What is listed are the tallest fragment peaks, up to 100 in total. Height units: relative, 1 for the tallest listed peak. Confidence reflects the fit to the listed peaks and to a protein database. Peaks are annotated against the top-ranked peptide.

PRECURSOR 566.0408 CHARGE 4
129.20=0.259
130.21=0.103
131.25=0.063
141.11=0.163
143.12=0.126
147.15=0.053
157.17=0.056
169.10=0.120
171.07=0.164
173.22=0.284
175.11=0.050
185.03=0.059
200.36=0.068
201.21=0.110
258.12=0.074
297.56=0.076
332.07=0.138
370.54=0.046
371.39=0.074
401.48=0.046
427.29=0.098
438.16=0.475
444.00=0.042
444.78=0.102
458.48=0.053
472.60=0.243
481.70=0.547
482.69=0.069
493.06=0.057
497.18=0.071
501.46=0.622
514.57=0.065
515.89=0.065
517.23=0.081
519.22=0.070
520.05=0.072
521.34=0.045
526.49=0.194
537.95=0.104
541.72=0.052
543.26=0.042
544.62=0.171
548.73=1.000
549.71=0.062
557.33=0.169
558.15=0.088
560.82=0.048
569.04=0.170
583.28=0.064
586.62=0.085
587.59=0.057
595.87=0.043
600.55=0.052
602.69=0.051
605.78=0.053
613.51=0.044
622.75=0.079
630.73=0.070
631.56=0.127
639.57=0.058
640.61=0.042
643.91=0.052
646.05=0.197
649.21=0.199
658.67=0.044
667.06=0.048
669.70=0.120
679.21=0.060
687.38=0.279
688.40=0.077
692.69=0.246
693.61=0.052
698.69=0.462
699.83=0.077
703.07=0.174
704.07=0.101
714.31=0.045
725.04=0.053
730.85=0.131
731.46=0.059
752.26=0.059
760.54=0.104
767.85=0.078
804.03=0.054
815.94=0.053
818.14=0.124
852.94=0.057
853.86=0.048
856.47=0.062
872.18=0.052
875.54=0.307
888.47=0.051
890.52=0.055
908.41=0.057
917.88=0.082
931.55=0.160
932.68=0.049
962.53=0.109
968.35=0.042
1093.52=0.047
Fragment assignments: 147.15: y1 +K, 760.54: y6, 888.47: y7 +K, 444.78: y7^2, 703.07: y12^2, 852.94: y15^2 +ATK, 569.04: y15^3, 917.88: y16^2 +E, 646.05: y17^3 +T, 669.70: y18^3 +A, 698.69: y19^3 +S, 730.85: y20^3 +P, 169.10: b2 +AP, 557.33: b6, 472.60: b10^2, 687.38: b14^2, 815.94: b16^2 +KE, 544.62: b16^3, 649.21: b18^3 +WQ, 201.21: y2-17, 427.29: y4-18, 141.11: a2, 501.46: b15^3 or y8^2
ID: APSATEATKSNSDLKEWQVAK - 99%
PTMs: none
Elemental formula: C97H157N27O35
Monoisotopic mass: 2260.1335 Da
Error: +0.2 ppm
Matched intensity: 33%
Cleavages seen: 13 of 20
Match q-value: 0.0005
Measured neutral mass: 2260.134 Da

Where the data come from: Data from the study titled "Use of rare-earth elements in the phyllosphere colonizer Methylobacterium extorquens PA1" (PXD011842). Species sampled: Methylorubrum extorquens PA1. The sample: strain: PA1; material: bacterial cells; setting: in planta (Arabidopsis thaliana phyllosphere). Enzyme used for proteolysis: trypsin. Data were collected with HCD fragmentation on Orbitrap Fusion. The fragment scans are low resolution (about ±0.5 m/z).